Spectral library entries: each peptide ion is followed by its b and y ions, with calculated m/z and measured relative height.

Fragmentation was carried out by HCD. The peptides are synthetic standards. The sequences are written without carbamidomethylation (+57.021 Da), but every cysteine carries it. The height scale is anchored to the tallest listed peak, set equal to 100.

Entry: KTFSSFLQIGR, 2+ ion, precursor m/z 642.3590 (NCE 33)
mz=175.119; intensity=13; annotation=y1 | mz=230.150; intensity=18; annotation=b2 | mz=232.140; intensity=12; annotation=y2 | mz=345.224; intensity=9; annotation=y3 | mz=367.221; intensity=1; annotation=y6^2
mz=377.218; intensity=5; annotation=b3 | mz=464.250; intensity=3; annotation=b4 | mz=473.283; intensity=14; annotation=y4 | mz=527.788; intensity=1; annotation=y9^2 | mz=551.282; intensity=3; annotation=b5
mz=578.311; intensity=1; annotation=y10^2 | mz=586.367; intensity=20; annotation=y5 | mz=698.351; intensity=3; annotation=b6 | mz=733.436; intensity=22; annotation=y6 | mz=811.435; intensity=3; annotation=b7
mz=820.468; intensity=36; annotation=y7 | mz=907.500; intensity=62; annotation=y8 | mz=939.493; intensity=4; annotation=b8 | mz=1052.578; intensity=2; annotation=b9 | mz=1054.568; intensity=100; annotation=y9
mz=1109.599; intensity=1; annotation=b10 | mz=1155.616; intensity=86; annotation=y10

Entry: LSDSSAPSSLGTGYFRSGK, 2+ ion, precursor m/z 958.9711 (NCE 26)
mz=291.166; intensity=3; annotation=y3 | mz=316.150; intensity=4; annotation=b3 | mz=403.182; intensity=7; annotation=b4 | mz=447.267; intensity=3; annotation=y4 | mz=561.251; intensity=29; annotation=b6
mz=594.336; intensity=5; annotation=y5 | mz=678.849; intensity=62; annotation=y13^2 | mz=714.367; intensity=17; annotation=y14^2 | mz=757.884; intensity=15; annotation=y15^2 | mz=801.400; intensity=59; annotation=y16^2
mz=814.421; intensity=10; annotation=y7 | mz=858.913; intensity=23; annotation=y17^2 | mz=902.429; intensity=17; annotation=y18^2 | mz=915.468; intensity=10; annotation=y8 | mz=945.452; intensity=4; annotation=b10
mz=972.490; intensity=42; annotation=y9 | mz=1002.474; intensity=3; annotation=b11 | mz=1085.574; intensity=5; annotation=y10 | mz=1172.606; intensity=10; annotation=y11 | mz=1259.638; intensity=4; annotation=y12
mz=1356.691; intensity=100; annotation=y13 | mz=1427.728; intensity=9; annotation=y14 | mz=1626.776; intensity=3; annotation=b16

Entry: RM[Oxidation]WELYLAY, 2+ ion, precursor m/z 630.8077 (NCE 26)
mz=182.081; intensity=42; annotation=y1 | mz=253.118; intensity=49; annotation=y2 | mz=304.144; intensity=2; annotation=b2 | mz=366.202; intensity=5; annotation=y3 | mz=366.679; intensity=4; annotation=b5^2
mz=448.210; intensity=30; annotation=b6^2 | mz=504.752; intensity=34; annotation=b7^2 | mz=529.266; intensity=2; annotation=y4 | mz=540.271; intensity=15; annotation=b8^2 | mz=619.266; intensity=6; annotation=b4
mz=732.350; intensity=41; annotation=b5 | mz=895.413; intensity=100; annotation=b6 | mz=1008.497; intensity=85; annotation=b7 | mz=1079.534; intensity=38; annotation=b8

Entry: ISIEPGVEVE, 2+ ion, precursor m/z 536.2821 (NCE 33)
mz=148.060; intensity=100; annotation=y1 | mz=201.123; intensity=29; annotation=b2 | mz=247.129; intensity=47; annotation=y2 | mz=314.207; intensity=6; annotation=b3 | mz=376.171; intensity=4; annotation=y3
mz=443.250; intensity=16; annotation=b4 | mz=532.261; intensity=1; annotation=y5 | mz=597.324; intensity=14; annotation=b6 | mz=629.314; intensity=35; annotation=y6 | mz=696.393; intensity=17; annotation=b7
mz=825.435; intensity=25; annotation=b8 | mz=924.504; intensity=2; annotation=b9

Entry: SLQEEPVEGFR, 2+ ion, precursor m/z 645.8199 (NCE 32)
mz=175.119; intensity=5; annotation=y1 | mz=201.123; intensity=16; annotation=b2 | mz=304.164; intensity=1; annotation=y5^2 | mz=322.187; intensity=2; annotation=y2 | mz=329.182; intensity=10; annotation=b3
mz=352.690; intensity=13; annotation=y6^2 | mz=379.209; intensity=19; annotation=y3 | mz=458.225; intensity=6; annotation=b4 | mz=508.251; intensity=13; annotation=y4 | mz=545.762; intensity=1; annotation=y9^2
mz=587.267; intensity=2; annotation=b5 | mz=607.320; intensity=5; annotation=y5 | mz=704.373; intensity=100; annotation=y6 | mz=783.388; intensity=1; annotation=b7 | mz=833.415; intensity=30; annotation=y7
mz=962.458; intensity=44; annotation=y8 | mz=1090.516; intensity=17; annotation=y9

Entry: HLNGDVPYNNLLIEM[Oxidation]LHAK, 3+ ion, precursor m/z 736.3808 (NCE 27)
mz=147.113; intensity=4; annotation=y1 | mz=218.150; intensity=5; annotation=y2 | mz=251.150; intensity=18; annotation=b2 | mz=355.209; intensity=9; annotation=y3 | mz=367.185; intensity=10; annotation=b7^2
mz=429.231; intensity=4; annotation=y7^2 | mz=468.293; intensity=8; annotation=y4 | mz=485.773; intensity=10; annotation=y8^2 | mz=505.738; intensity=8; annotation=b9^2 | mz=537.242; intensity=13; annotation=b5
mz=562.760; intensity=60; annotation=b10^2 | mz=599.337; intensity=3; annotation=y10^2 | mz=615.328; intensity=10; annotation=y5 | mz=619.302; intensity=50; annotation=b11^2 | mz=636.310; intensity=100; annotation=b6
mz=656.358; intensity=4; annotation=y11^2 | mz=744.371; intensity=39; annotation=y6 | mz=786.416; intensity=15; annotation=y13^2 | mz=857.455; intensity=73; annotation=y7 | mz=896.426; intensity=24; annotation=b8
mz=970.539; intensity=70; annotation=y8 | mz=978.996; intensity=4; annotation=y17^2 | mz=1010.469; intensity=17; annotation=b9 | mz=1031.015; intensity=4; annotation=b18^2 | mz=1083.623; intensity=11; annotation=y9
mz=1124.512; intensity=38; annotation=b10 | mz=1197.666; intensity=9; annotation=y10 | mz=1237.596; intensity=14; annotation=b11 | mz=1311.709; intensity=3; annotation=y11 | mz=1350.680; intensity=7; annotation=b12
mz=1571.825; intensity=3; annotation=y13

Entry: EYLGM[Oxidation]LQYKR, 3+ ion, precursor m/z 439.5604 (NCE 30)
mz=175.119; intensity=13; annotation=y1 | mz=233.642; intensity=1; annotation=y3^2 | mz=293.113; intensity=3; annotation=b2 | mz=297.672; intensity=1; annotation=y4^2 | mz=303.214; intensity=5; annotation=y2
mz=354.214; intensity=15; annotation=y5^2 | mz=427.731; intensity=14; annotation=y6^2 | mz=456.242; intensity=100; annotation=y7^2 | mz=466.277; intensity=21; annotation=y3 | mz=512.784; intensity=34; annotation=y8^2
mz=594.336; intensity=28; annotation=y4 | mz=707.420; intensity=36; annotation=y5 | mz=854.455; intensity=2; annotation=y6 | mz=911.477; intensity=5; annotation=y7